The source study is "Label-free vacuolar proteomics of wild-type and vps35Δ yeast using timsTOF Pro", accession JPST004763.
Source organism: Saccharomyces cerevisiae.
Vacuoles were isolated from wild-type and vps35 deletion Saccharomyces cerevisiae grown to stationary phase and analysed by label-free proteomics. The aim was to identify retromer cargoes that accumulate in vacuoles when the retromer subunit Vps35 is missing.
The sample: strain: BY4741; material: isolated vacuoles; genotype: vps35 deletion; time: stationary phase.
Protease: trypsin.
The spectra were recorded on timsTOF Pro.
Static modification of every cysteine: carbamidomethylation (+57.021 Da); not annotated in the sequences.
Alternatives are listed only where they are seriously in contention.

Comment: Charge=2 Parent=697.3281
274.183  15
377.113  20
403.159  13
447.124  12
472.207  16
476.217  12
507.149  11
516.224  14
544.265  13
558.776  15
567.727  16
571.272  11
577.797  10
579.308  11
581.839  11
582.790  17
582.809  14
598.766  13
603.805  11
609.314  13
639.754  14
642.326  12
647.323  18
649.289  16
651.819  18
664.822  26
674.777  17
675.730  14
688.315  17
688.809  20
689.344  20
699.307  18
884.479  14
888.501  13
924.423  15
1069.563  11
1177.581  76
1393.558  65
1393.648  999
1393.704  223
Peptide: SECELKEEEIK
Certainty: 90%
Lower-ranked matches: -
Mods: only the fixed ones; Chemical formula: C57H96N14O24S; Monoisotopic mass: 1392.6443 Da; Mass error: -1.9 ppm; Intensity explained: 62%; Bonds covered: 5 of 10; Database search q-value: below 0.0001; Protein match: Kinetochore protein NDC80 (NDC80, P40460); Protein positions: 383-393; Organism: Saccharomyces cerevisiae; Neutral mass: 1392.642 Da; Order not fixed by the main ion series: S1-E2, L5-K6, I10-K11
Peak assignments: 377.11 b(3), 567.73 b(9)(2+), 647.32 y(5), 688.32 precursor-H2O(2+), 688.81 precursor-NH3(2+), 888.50 y(7), 1177.58 y(9), 1393.65 precursor